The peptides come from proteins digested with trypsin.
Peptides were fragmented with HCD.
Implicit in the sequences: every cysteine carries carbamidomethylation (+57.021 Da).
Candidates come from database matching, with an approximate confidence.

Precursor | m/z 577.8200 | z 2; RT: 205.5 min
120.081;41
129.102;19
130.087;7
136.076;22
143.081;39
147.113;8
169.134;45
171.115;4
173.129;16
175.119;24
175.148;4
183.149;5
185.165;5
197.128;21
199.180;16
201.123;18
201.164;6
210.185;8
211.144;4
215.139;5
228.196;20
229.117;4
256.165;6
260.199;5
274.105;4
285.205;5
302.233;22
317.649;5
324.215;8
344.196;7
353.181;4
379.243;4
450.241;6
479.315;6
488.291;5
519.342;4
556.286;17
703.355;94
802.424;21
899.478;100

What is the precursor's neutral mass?
That works out to 1153.625 Da: (m/z − 1.00728) × 2.

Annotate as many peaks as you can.
y1: 175.119
y4: 556.286
y5: 703.355
y6: 802.424
y7: 899.478
y7(2+): 450.241
b1: 143.081
b2: 256.165
internal PV-CO: 169.134
internal LP-CO: 183.149
internal PV: 197.128
internal LP: 211.144
internal PVF: 344.196
imm(F): 120.081
imm(Y): 136.076

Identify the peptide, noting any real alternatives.
[Carbamyl]-VLPVFYFAR
Assignment confidence: 99%
Not ruled out: none close